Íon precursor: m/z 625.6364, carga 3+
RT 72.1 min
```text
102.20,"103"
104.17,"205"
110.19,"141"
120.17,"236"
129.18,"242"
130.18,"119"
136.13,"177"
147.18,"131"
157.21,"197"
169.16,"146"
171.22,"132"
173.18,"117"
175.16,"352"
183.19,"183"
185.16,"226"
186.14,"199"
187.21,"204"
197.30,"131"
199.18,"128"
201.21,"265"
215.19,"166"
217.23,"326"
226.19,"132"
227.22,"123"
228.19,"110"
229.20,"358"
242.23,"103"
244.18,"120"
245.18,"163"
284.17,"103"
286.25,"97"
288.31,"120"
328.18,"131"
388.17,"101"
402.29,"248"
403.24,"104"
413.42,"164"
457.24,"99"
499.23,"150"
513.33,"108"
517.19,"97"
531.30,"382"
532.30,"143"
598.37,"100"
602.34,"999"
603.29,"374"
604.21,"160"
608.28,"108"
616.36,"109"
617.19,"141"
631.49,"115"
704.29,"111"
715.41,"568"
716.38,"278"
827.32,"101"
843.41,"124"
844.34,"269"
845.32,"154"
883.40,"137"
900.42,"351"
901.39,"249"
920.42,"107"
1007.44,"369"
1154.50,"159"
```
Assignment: IDVEGSNEMGQLAENLR (99%)
PTMs: none; Precursor error: +1.8 ppm; Order not shown by the fragments: I1-D2, G5-E8
Peaks accounted for:
m/z 602.34: y5
m/z 715.41: y6
m/z 531.30: y4
m/z 603.29: y5+i
m/z 229.20: b2
m/z 175.16: y1
m/z 900.42: y8
m/z 716.38: y6+i
m/z 844.34: b8
m/z 201.21: a2
m/z 901.39: y8+i
m/z 402.29: y3
m/z 104.17: M immonium
m/z 845.32: b8+i
m/z 532.30: y4+i
m/z 328.18: b3
m/z 843.41: y7
m/z 288.31: y2
m/z 513.33: y4-H2O
m/z 457.24: b4
m/z 517.19: b10²⁺

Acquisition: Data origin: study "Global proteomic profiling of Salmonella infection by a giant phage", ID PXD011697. Species sampled: Salmonella phage SPN3US. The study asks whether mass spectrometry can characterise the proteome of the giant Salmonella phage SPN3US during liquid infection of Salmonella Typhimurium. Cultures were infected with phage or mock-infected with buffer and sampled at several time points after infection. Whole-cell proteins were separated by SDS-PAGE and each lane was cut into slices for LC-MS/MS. The proteins were cleaved with trypsin. Data were collected on Orbitrap Fusion Lumos. The fragment scans are low resolution (about ±0.5 m/z).